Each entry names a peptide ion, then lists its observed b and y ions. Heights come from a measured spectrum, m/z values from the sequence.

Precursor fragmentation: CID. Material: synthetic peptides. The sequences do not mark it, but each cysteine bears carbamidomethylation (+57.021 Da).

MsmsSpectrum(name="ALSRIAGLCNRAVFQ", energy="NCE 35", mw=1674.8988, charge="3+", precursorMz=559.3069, peaks={185.128: (1, "b2"), 271.176: (1, "b5²⁺"), 294.145: (21, "y2"), 306.695: (1, "b6²⁺"), 335.206: (1, "b7²⁺"), 391.748: (1, "b8²⁺"), 393.213: (2, "y3"), 428.262: (2, "b4"), 447.716: (1, "y7²⁺"), 464.250: (2, "y4"), 471.763: (3, "b9²⁺"), 504.258: (2, "y8²⁺"), 532.769: (3, "y9²⁺"), 541.346: (9, "b5"), 568.287: (1, "y10²⁺"), 606.835: (3, "b11²⁺"), 612.383: (1, "b6"), 620.352: (1, "y5"), 642.354: (7, "b12²⁺"), 669.404: (1, "b7"), 691.888: (100, "b13²⁺"), 702.880: (1, "y12²⁺"), 734.394: (2, "y6"), 746.396: (7, "y13²⁺"), 765.422: (61, "b14²⁺"), 782.488: (1, "b8"), 802.938: (1, "y14²⁺"), 894.425: (1, "y7"), 942.519: (1, "b9"), 1064.531: (1, "y9")})

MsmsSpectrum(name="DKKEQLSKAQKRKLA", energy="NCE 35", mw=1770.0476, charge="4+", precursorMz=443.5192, peaks={163.117: (1, "y4³⁺"), 166.121: (1, "y3²⁺"), 167.760: (1, "b4³⁺"), 203.139: (1, "y2"), 244.129: (2, "b2"), 244.171: (2, "y4²⁺"), 248.141: (1, "b6³⁺"), 248.501: (1, "y6³⁺"), 251.137: (1, "b4²⁺"), 272.180: (2, "y7³⁺"), 277.152: (1, "b7³⁺"), 308.219: (1, "y5²⁺"), 315.166: (1, "b5²⁺"), 331.234: (1, "y3"), 343.889: (4, "y9³⁺"), 371.708: (1, "b6²⁺"), 372.224: (7, "b3"), 372.248: (7, "y6²⁺"), 381.584: (2, "y10³⁺"), 386.216: (1, "b10³⁺"), 407.767: (8, "y7²⁺"), 415.224: (100, "b7²⁺"), 424.270: (8, "y11³⁺"), 467.284: (3, "y12³⁺"), 471.814: (6, "y8²⁺"), 479.272: (2, "b8²⁺"), 480.948: (2, "b12³⁺"), 487.335: (3, "y4"), 501.267: (3, "b4"), 509.982: (63, "y13³⁺"), 515.330: (33, "y9²⁺"), 552.681: (6, "y14³⁺"), 561.341: (10, "b14³⁺"), 571.872: (7, "y10²⁺"), 578.820: (1, "b10²⁺"), 615.430: (2, "y5"), 629.325: (1, "b5"), 635.901: (3, "y11²⁺"), 642.867: (1, "b11²⁺"), 700.423: (6, "y12²⁺"), 720.918: (1, "b12²⁺"), 742.409: (1, "b6"), 743.489: (1, "y6"), 764.470: (1, "y13²⁺"), 784.965: (1, "b13²⁺"), 814.526: (1, "y7"), 829.441: (1, "b7"), 841.507: (1, "b14²⁺"), 942.621: (1, "y8"), 1028.573: (1, "b9"), 1029.653: (1, "y9"), 1156.632: (1, "b10")})

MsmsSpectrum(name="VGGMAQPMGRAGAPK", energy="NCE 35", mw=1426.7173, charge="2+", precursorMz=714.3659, peaks={214.119: (1, "b3"), 244.166: (9, "y2"), 315.203: (1, "y3"), 345.159: (2, "b4"), 372.224: (2, "y4"), 394.216: (1, "y8²⁺"), 416.196: (4, "b5"), 442.742: (2, "y9²⁺"), 443.261: (5, "y5"), 493.239: (1, "b10²⁺"), 506.771: (1, "y10²⁺"), 528.758: (1, "b11²⁺"), 542.290: (6, "y11²⁺"), 544.255: (8, "b6"), 557.268: (1, "b12²⁺"), 592.787: (3, "b13²⁺"), 599.362: (3, "y6"), 607.810: (2, "y12²⁺"), 636.321: (8, "y13²⁺"), 641.308: (4, "b7"), 641.313: (4, "b14²⁺"), 656.384: (9, "y7"), 664.832: (10, "y14²⁺"), 772.348: (2, "b8"), 787.424: (3, "y8"), 829.370: (1, "b9"), 884.477: (100, "y9"), 985.471: (4, "b10"), 1012.536: (11, "y10"), 1056.508: (3, "b11"), 1083.573: (6, "y11"), 1113.529: (3, "b12"), 1184.566: (42, "b13"), 1214.613: (1, "y12"), 1271.635: (1, "y13"), 1281.619: (1, "b14"), 1328.656: (1, "y14")})

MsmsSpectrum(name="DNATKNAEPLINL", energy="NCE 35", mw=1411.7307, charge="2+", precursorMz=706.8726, peaks={230.077: (2, "b2"), 246.145: (13, "y2"), 301.114: (1, "b3"), 358.172: (1, "b7²⁺"), 359.229: (5, "y3"), 402.162: (3, "b4"), 471.220: (2, "b9²⁺"), 472.313: (1, "y4"), 506.295: (1, "y9²⁺"), 527.762: (8, "b10²⁺"), 530.257: (2, "b5"), 569.366: (89, "y5"), 584.304: (18, "b11²⁺"), 592.338: (2, "y11²⁺"), 641.325: (16, "b12²⁺"), 644.300: (3, "b6"), 649.359: (3, "y12²⁺"), 698.408: (4, "y6"), 715.337: (6, "b7"), 769.445: (1, "y7"), 844.380: (100, "b8"), 883.488: (4, "y8"), 941.432: (1, "b9"), 1011.583: (3, "y9"), 1054.516: (15, "b10"), 1112.631: (3, "y10"), 1167.600: (51, "b11"), 1183.668: (2, "y11"), 1281.643: (1, "b12")})

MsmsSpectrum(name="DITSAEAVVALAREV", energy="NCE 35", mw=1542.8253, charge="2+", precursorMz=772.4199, peaks={229.118: (7, "b2"), 247.129: (5, "y2"), 330.166: (1, "b3"), 379.232: (1, "y7²⁺"), 403.230: (23, "y3"), 417.198: (1, "b4"), 464.285: (1, "y9²⁺"), 474.267: (28, "y4"), 488.235: (2, "b5"), 564.325: (1, "y11²⁺"), 587.351: (19, "y5"), 607.841: (1, "y12²⁺"), 617.278: (4, "b6"), 649.359: (96, "b13²⁺"), 658.364: (27, "y13²⁺"), 658.388: (27, "y6"), 688.315: (8, "b7"), 713.880: (100, "b14²⁺"), 714.906: (8, "y14²⁺"), 757.457: (13, "y7"), 787.383: (13, "b8"), 856.525: (6, "y8"), 886.452: (26, "b9"), 927.562: (4, "y9"), 957.489: (30, "b10"), 1056.605: (4, "y10"), 1070.573: (33, "b11"), 1127.642: (2, "y11"), 1141.610: (31, "b12"), 1214.674: (1, "y12"), 1297.711: (56, "b13"), 1315.722: (1, "y13"), 1426.754: (4, "b14"), 1428.806: (1, "y14")})

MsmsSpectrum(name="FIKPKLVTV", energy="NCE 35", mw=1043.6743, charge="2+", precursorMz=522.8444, peaks={219.134: (21, "y2"), 261.160: (17, "b2"), 280.194: (1, "y5²⁺"), 318.202: (1, "y3"), 328.721: (1, "y6²⁺"), 364.247: (1, "b6²⁺"), 389.255: (3, "b3"), 392.768: (47, "y7²⁺"), 413.781: (9, "b7²⁺"), 431.286: (1, "y4"), 449.310: (3, "y8²⁺"), 464.305: (20, "b8²⁺"), 486.307: (1, "b4"), 559.381: (3, "y5"), 614.402: (2, "b5"), 656.434: (100, "y6"), 727.487: (7, "b6"), 784.529: (62, "y7"), 826.555: (40, "b7"), 897.613: (1, "y8"), 927.603: (3, "b8")})

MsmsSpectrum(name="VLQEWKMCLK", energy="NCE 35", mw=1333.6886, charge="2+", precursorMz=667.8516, peaks={213.160: (12, "b2"), 260.197: (8, "y2"), 340.185: (4, "y5²⁺"), 341.218: (16, "b3"), 420.228: (34, "y3"), 433.225: (4, "y6²⁺"), 458.241: (2, "b7²⁺"), 470.261: (24, "b4"), 538.257: (3, "b8²⁺"), 551.268: (77, "y4"), 561.775: (90, "y8²⁺"), 618.317: (84, "y9²⁺"), 656.340: (21, "b5"), 679.363: (41, "y5"), 784.435: (8, "b6"), 865.442: (100, "y6"), 915.476: (19, "b7"), 994.485: (96, "y7"), 1075.506: (17, "b8"), 1122.543: (45, "y8"), 1188.590: (29, "b9"), 1235.628: (1, "y9")})

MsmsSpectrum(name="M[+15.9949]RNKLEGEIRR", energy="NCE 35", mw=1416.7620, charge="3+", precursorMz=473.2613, peaks={166.114: (1, "y2²⁺"), 175.119: (29, "y1"), 222.656: (54, "y3²⁺"), 273.644: (2, "b4²⁺"), 287.177: (2, "y4²⁺"), 304.144: (2, "b2"), 315.688: (100, "y5²⁺"), 330.187: (6, "b5²⁺"), 331.220: (5, "y2"), 380.209: (7, "y6²⁺"), 394.708: (9, "b6²⁺"), 418.187: (4, "b3"), 444.304: (9, "y3"), 487.740: (3, "b8²⁺"), 500.799: (7, "y8²⁺"), 544.282: (4, "b9²⁺"), 546.282: (5, "b4"), 557.820: (8, "y9²⁺"), 573.347: (3, "y4"), 622.332: (36, "b10²⁺"), 630.368: (11, "y5"), 635.871: (2, "y10²⁺"), 659.366: (3, "b5"), 759.411: (4, "y6"), 788.408: (16, "b6"), 872.495: (1, "y7"), 974.472: (5, "b8"), 1000.590: (1, "y8")})

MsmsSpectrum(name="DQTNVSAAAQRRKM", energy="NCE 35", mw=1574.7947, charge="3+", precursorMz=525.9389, peaks={150.058: (1, "y1"), 244.093: (11, "b2"), 278.153: (1, "y2"), 345.140: (2, "b3"), 359.711: (1, "y5²⁺"), 395.229: (1, "y6²⁺"), 430.748: (1, "y7²⁺"), 434.254: (1, "y3"), 459.183: (1, "b4"), 466.266: (2, "y8²⁺"), 509.782: (14, "y9²⁺"), 558.252: (2, "b5"), 559.317: (8, "y10²⁺"), 590.356: (1, "y4"), 616.338: (26, "y11²⁺"), 649.832: (1, "b12²⁺"), 666.862: (100, "y12²⁺"), 713.879: (1, "b13²⁺"), 716.321: (1, "b7"), 718.414: (1, "y5"), 787.358: (1, "b8"), 789.451: (1, "y6"), 858.395: (1, "b9"), 860.488: (1, "y7"), 931.525: (1, "y8")})

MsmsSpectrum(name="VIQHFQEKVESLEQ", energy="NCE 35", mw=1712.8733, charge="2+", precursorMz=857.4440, peaks={276.119: (3, "y2"), 341.218: (2, "b3"), 389.203: (3, "y3"), 416.724: (1, "y7²⁺"), 476.235: (7, "y4"), 478.277: (7, "b4"), 481.245: (1, "y8²⁺"), 505.775: (3, "b8²⁺"), 545.275: (1, "y9²⁺"), 555.309: (4, "b9²⁺"), 605.278: (9, "y5"), 618.809: (1, "y10²⁺"), 619.830: (11, "b10²⁺"), 625.346: (18, "b5"), 663.346: (4, "b11²⁺"), 704.346: (5, "y6"), 719.888: (17, "b12²⁺"), 751.368: (7, "y12²⁺"), 753.404: (26, "b6"), 784.409: (100, "b13²⁺"), 807.910: (2, "y13²⁺"), 832.441: (11, "y7"), 882.447: (33, "b7"), 961.484: (12, "y8"), 1010.542: (18, "b8"), 1089.542: (13, "y9"), 1109.610: (20, "b9"), 1236.611: (19, "y10"), 1238.653: (39, "b10"), 1325.685: (10, "b11"), 1373.670: (13, "y11"), 1438.769: (28, "b12"), 1501.728: (1, "y12"), 1567.812: (7, "b13"), 1614.812: (1, "y13")})

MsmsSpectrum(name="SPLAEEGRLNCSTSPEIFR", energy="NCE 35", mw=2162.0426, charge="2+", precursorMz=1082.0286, peaks={322.187: (3, "y2"), 369.213: (1, "b4"), 435.271: (27, "y3"), 477.256: (1, "b9²⁺"), 498.256: (3, "b5"), 564.314: (1, "y4"), 605.780: (1, "y10²⁺"), 614.293: (2, "b11²⁺"), 627.298: (6, "b6"), 657.809: (1, "b12²⁺"), 661.367: (25, "y5"), 662.322: (13, "y11²⁺"), 684.320: (1, "b7"), 708.333: (1, "b13²⁺"), 748.399: (17, "y6"), 751.849: (3, "b14²⁺"), 768.883: (92, "y13²⁺"), 800.375: (1, "b15²⁺"), 833.404: (65, "y14²⁺"), 840.421: (13, "b8"), 849.446: (10, "y7"), 864.896: (2, "b16²⁺"), 897.926: (1, "y15²⁺"), 921.439: (2, "b17²⁺"), 936.479: (19, "y8"), 953.505: (6, "b9"), 994.973: (1, "b18²⁺"), 1038.513: (8, "y18²⁺"), 1067.548: (100, "b10"), 1096.509: (13, "y9"), 1210.552: (21, "y10"), 1227.579: (5, "b11"), 1314.611: (4, "b12"), 1323.636: (27, "y11"), 1415.658: (9, "b13"), 1502.690: (18, "b14"), 1536.759: (2, "y13"), 1599.743: (1, "b15"), 1665.801: (1, "y14"), 1728.786: (19, "b16"), 1794.844: (1, "y15"), 1841.870: (3, "b17"), 1978.965: (1, "y17"), 1988.938: (7, "b18")})

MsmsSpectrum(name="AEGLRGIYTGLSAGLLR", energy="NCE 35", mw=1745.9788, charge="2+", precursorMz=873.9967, peaks={258.108: (1, "b3"), 288.203: (1, "y2"), 371.193: (1, "b4"), 401.287: (1, "y3"), 444.269: (1, "y9²⁺"), 458.309: (3, "y4"), 481.259: (1, "b9²⁺"), 527.294: (8, "b5"), 529.346: (3, "y5"), 566.311: (1, "b11²⁺"), 582.343: (1, "y11²⁺"), 584.315: (2, "b6"), 609.828: (1, "b12²⁺"), 610.854: (1, "y12²⁺"), 616.378: (7, "y6"), 645.346: (1, "b13²⁺"), 673.857: (3, "b14²⁺"), 688.904: (4, "y13²⁺"), 697.399: (4, "b7"), 729.462: (3, "y7"), 730.399: (2, "b15²⁺"), 745.446: (2, "y14²⁺"), 773.957: (100, "y15²⁺"), 786.483: (12, "y8"), 838.478: (2, "y16²⁺"), 860.462: (5, "b8"), 887.531: (12, "y9"), 961.510: (3, "b9"), 1018.532: (4, "b10"), 1050.594: (32, "y10"), 1131.616: (8, "b11"), 1163.678: (7, "y11"), 1218.648: (4, "b12"), 1220.700: (40, "y12"), 1289.685: (6, "b13"), 1346.706: (7, "b14"), 1459.790: (7, "b15"), 1546.906: (1, "y15"), 1572.874: (11, "b16")})

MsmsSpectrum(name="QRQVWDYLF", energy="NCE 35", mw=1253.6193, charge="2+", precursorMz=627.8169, peaks={279.170: (8, "y2"), 285.167: (3, "b2"), 407.204: (1, "b6²⁺"), 413.226: (1, "b3"), 442.234: (2, "y3"), 488.735: (20, "b7²⁺"), 512.294: (7, "b4"), 545.277: (100, "b8²⁺"), 557.261: (3, "y4"), 698.373: (9, "b5"), 743.340: (5, "y5"), 813.400: (7, "b6"), 842.408: (1, "y6"), 970.467: (1, "y7"), 976.464: (16, "b7"), 1089.548: (6, "b8"), 1126.568: (1, "y8")})

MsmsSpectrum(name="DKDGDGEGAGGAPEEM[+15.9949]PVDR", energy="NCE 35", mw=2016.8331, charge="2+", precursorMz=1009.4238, peaks={290.146: (2, "y2"), 359.156: (9, "b3"), 389.214: (1, "y3"), 416.178: (4, "b4"), 486.267: (28, "y4"), 515.707: (1, "b12²⁺"), 531.205: (49, "b5"), 558.753: (1, "y10²⁺"), 587.264: (1, "y11²⁺"), 588.226: (2, "b6"), 633.302: (15, "y5"), 651.293: (1, "y13²⁺"), 717.269: (15, "b7"), 744.325: (5, "y15²⁺"), 762.345: (16, "y6"), 774.290: (4, "b8"), 815.320: (1, "b17²⁺"), 830.349: (13, "y17²⁺"), 845.327: (16, "b9"), 887.863: (3, "y18²⁺"), 891.388: (2, "y7"), 902.349: (13, "b10"), 922.368: (1, "b19²⁺"), 951.910: (63, "y19²⁺"), 959.370: (10, "b11"), 988.440: (100, "y8"), 1030.407: (41, "b12"), 1059.478: (12, "y9"), 1116.499: (14, "y10"), 1127.460: (1, "b13"), 1173.521: (41, "y11"), 1244.558: (9, "y12"), 1256.503: (13, "b14"), 1301.579: (37, "y13"), 1385.545: (18, "b15"), 1430.622: (6, "y14"), 1487.643: (69, "y15"), 1532.581: (14, "b16"), 1602.670: (3, "y16"), 1659.692: (12, "y17"), 1728.702: (4, "b18"), 1774.719: (3, "y18"), 1843.729: (17, "b19")})